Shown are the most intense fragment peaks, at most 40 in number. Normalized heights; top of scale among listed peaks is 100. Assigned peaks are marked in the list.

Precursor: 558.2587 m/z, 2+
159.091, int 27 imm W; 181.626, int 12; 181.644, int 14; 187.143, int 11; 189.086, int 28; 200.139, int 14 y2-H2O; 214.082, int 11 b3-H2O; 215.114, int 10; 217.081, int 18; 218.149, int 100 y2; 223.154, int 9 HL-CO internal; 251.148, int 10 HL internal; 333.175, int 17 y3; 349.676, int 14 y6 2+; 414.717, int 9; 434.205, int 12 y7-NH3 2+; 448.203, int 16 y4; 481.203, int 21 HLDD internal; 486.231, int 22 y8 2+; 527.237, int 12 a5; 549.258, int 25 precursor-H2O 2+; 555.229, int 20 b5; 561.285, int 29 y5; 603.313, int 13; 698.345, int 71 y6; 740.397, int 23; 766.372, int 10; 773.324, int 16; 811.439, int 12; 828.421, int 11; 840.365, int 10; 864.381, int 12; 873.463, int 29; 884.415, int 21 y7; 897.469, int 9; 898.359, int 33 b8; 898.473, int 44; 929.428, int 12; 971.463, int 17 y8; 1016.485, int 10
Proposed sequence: GSSWHLDDAK, probability 0.99
Mods: none
Monoisotopic mass: 1114.5043 Da
Explained intensity: 61%
Bonds covered: 7 of 9
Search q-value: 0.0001
Protein's organism: Saccharomyces cerevisiae
Precursor neutral mass: 1114.503 Da

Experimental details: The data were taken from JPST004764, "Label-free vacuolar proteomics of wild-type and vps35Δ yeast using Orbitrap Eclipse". The sample is from Saccharomyces cerevisiae. Experimental condition: strain: BY4741; material: isolated vacuoles; genotype: vps35 deletion; time: stationary phase. Proteins were digested with trypsin. Acquisition details: instrument Orbitrap Eclipse, fragmentation HCD.